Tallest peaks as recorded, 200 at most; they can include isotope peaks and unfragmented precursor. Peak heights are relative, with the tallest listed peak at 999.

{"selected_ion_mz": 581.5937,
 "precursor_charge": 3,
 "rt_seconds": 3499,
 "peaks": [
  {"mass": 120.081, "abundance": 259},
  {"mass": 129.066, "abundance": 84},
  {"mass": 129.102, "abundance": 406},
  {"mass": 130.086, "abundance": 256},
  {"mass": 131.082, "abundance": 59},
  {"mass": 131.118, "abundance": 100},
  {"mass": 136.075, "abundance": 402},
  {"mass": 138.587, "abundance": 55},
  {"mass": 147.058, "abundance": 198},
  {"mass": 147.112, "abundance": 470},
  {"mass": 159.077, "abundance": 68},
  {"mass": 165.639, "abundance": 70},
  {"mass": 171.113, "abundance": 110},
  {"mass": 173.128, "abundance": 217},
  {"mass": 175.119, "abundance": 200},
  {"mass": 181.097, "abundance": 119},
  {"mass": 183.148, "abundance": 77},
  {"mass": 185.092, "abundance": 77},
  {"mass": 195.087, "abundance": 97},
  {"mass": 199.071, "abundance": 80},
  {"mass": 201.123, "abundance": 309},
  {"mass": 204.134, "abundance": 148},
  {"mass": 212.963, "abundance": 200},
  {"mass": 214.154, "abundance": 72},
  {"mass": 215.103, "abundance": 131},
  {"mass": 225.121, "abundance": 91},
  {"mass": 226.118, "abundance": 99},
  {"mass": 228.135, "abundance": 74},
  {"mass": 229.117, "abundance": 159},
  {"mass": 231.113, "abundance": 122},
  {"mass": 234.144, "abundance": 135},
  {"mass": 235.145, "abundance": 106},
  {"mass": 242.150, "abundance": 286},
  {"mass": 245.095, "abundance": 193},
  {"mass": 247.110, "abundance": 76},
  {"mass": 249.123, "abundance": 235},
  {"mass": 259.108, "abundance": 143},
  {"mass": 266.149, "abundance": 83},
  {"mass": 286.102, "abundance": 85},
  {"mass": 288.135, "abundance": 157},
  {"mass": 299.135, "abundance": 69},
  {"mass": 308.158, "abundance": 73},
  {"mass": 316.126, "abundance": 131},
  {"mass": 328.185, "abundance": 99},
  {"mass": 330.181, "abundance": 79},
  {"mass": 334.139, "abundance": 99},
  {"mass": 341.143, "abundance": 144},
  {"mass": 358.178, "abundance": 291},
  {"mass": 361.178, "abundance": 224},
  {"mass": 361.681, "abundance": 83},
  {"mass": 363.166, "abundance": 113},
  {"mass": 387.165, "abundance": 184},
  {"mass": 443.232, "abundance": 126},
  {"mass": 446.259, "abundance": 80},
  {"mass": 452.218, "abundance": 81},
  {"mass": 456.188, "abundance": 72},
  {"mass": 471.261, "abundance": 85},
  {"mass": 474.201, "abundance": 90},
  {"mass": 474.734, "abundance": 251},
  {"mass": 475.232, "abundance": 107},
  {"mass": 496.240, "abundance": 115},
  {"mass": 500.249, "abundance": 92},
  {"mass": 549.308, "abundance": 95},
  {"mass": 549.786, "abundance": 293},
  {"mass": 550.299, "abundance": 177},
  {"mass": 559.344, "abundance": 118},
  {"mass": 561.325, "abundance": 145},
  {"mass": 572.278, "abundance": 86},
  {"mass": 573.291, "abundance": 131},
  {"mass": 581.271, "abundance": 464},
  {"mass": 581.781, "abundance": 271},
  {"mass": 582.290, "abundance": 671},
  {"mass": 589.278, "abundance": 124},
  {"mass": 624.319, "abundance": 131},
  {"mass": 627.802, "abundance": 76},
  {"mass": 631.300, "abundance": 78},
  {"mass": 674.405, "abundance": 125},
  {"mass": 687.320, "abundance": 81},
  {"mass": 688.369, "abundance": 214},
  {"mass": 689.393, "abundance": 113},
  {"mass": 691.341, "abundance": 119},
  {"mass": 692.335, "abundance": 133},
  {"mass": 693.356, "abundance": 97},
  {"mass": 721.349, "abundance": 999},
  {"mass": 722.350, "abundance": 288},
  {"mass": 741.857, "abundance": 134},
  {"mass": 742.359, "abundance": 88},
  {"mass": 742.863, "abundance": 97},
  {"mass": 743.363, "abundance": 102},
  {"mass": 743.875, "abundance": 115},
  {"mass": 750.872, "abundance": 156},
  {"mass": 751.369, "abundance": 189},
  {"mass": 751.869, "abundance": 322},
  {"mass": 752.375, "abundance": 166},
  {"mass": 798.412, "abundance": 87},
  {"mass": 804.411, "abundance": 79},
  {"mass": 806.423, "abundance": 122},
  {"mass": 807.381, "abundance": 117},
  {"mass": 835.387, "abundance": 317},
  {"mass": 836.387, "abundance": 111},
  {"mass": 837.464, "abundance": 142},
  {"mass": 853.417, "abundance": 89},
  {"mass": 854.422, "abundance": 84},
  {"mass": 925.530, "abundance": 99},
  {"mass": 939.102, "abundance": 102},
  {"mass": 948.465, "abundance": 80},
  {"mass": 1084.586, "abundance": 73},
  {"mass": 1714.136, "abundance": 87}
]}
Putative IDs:
1. EFGASEC[Propionamide]INPQDFSK, 0.99
Molecular formula: C75H111N19O27S
Calculated mass: 1741.7618 Da
Mass error: -1.4 ppm
Backbone bonds with an ion: 7 of 14
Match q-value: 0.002
Protein match: Alcohol dehydrogenase class-3 (ADH5, Q3ZC42)
Position in protein: 234-248
Protein's organism: Bos taurus
Observed mass: 1741.759 Da
Residues the ladder does not order: E1-G3, A4-C7, P10-Q11, D12-F13
Peaks accounted for: [(147.112, "y1"), (234.144, "y2"), (496.240, "y4"), (721.349, "y6"), (361.178, "y6²⁺"), (835.387, "y7"), (948.465, "y8"), (334.139, "b3"), (129.102, "y1-H2O"), (130.086, "y1-NH3"), (259.108, "b2-H2O"), (316.126, "b3-H2O"), (387.165, "b4-H2O"), (474.201, "b5-H2O"), (249.123, "a2"), (341.143, "int(PQD)"), (363.166, "int(FGAS)"), (120.081, "Imm-F"), (361.681, "y6²⁺ 13C"), (722.350, "y6 13C"), (836.387, "y7 13C")]

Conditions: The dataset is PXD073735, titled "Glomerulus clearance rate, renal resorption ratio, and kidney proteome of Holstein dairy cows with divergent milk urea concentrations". Species sampled: Bos taurus. Experimental condition: strain: German Holstein; material: kidney cortex and medulla; medium: total mixed ration, 15% crude protein. The proteins were cleaved with trypsin. What were the spectra measured on? Q Exactive HF.